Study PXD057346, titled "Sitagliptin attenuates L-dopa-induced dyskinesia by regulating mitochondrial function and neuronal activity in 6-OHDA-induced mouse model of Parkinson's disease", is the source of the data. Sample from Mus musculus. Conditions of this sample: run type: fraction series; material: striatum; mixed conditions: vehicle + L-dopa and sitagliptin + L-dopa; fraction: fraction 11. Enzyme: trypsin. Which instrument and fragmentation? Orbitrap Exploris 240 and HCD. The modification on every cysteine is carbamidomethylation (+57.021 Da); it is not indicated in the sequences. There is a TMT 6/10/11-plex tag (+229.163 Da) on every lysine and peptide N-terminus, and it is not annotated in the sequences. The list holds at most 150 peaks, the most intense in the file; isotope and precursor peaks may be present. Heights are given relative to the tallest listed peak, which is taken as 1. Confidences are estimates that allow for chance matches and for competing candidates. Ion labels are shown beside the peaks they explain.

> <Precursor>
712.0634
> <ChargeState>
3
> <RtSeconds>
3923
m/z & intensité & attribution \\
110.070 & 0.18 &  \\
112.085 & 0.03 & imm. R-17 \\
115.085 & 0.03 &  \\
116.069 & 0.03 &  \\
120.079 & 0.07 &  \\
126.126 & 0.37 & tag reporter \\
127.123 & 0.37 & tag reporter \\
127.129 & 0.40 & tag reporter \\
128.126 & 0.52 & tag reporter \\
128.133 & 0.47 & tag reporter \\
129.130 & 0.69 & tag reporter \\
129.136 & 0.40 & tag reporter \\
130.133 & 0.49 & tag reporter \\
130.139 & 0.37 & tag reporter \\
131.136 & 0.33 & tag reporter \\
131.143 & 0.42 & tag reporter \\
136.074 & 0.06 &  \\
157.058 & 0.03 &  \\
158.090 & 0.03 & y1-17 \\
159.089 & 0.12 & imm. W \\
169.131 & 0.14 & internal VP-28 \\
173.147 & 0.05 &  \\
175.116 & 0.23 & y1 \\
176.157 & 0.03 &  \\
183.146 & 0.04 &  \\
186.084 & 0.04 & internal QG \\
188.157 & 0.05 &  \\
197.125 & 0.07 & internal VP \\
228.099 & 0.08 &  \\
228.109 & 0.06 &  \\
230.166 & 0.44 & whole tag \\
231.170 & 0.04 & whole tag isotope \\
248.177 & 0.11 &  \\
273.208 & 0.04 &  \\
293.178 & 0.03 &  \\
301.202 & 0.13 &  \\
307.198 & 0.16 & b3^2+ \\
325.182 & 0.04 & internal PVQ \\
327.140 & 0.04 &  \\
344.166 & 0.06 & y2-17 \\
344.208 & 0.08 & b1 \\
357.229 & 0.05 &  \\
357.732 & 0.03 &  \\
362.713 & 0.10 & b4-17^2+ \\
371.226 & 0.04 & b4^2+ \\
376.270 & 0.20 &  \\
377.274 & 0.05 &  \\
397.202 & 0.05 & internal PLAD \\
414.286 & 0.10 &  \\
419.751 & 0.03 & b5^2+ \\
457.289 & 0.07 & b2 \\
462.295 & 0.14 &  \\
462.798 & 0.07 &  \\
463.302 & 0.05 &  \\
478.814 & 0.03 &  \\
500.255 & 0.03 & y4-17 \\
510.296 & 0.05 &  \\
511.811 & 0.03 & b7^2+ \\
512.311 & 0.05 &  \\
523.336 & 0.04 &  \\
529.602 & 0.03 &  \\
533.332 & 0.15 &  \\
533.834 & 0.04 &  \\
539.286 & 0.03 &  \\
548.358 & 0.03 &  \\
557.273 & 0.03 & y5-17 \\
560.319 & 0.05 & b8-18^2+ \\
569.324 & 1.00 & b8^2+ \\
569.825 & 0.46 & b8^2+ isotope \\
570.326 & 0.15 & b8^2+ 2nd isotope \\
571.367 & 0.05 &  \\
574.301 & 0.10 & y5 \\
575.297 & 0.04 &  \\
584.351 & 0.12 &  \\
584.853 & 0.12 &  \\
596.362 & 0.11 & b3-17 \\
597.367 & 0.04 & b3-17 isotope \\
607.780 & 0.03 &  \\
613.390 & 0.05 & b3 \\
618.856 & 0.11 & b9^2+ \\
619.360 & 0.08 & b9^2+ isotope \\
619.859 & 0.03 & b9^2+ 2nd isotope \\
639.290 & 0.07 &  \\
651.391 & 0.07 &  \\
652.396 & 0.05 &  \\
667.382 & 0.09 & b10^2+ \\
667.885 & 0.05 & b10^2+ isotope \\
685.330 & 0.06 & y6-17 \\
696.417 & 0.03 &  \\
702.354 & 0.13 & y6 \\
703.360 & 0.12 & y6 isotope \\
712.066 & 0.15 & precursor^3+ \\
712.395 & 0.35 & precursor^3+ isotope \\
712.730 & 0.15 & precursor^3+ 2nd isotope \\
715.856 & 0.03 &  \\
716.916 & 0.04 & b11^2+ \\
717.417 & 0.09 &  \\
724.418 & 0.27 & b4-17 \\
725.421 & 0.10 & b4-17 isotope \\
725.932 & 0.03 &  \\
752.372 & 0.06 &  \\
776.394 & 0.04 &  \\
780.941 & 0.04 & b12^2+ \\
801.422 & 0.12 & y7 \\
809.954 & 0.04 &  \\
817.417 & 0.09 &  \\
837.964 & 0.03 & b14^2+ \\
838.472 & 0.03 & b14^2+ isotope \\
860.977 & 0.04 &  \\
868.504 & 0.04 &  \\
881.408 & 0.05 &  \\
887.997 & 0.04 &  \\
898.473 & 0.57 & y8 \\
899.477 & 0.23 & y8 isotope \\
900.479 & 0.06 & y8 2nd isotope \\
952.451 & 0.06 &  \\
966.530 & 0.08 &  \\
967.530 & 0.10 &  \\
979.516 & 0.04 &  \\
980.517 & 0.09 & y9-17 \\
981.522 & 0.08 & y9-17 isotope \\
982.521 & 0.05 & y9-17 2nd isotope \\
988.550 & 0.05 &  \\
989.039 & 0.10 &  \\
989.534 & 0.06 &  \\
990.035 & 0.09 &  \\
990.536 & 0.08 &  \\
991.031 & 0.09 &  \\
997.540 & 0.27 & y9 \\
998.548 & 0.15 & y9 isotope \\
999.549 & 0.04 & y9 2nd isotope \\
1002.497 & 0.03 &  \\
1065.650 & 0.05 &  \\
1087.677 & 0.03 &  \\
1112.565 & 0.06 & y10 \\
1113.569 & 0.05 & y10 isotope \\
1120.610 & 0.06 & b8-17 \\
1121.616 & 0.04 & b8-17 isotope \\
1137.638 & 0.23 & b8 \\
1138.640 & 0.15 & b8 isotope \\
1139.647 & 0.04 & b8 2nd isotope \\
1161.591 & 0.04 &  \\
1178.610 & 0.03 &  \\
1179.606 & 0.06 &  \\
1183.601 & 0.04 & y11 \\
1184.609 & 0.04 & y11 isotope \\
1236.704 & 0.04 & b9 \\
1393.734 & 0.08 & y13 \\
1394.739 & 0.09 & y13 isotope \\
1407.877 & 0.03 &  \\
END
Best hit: NIRQPLADVPVQGGVWR, probability 0.99
Theoretical neutral mass: 2133.2010 Da
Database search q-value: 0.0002
Source protein: Diphthine methyltransferase (Dph7, Q9CYU6)
Precursor neutral mass: 2133.168 Da
Residues whose order the peaks leave open: V15-W16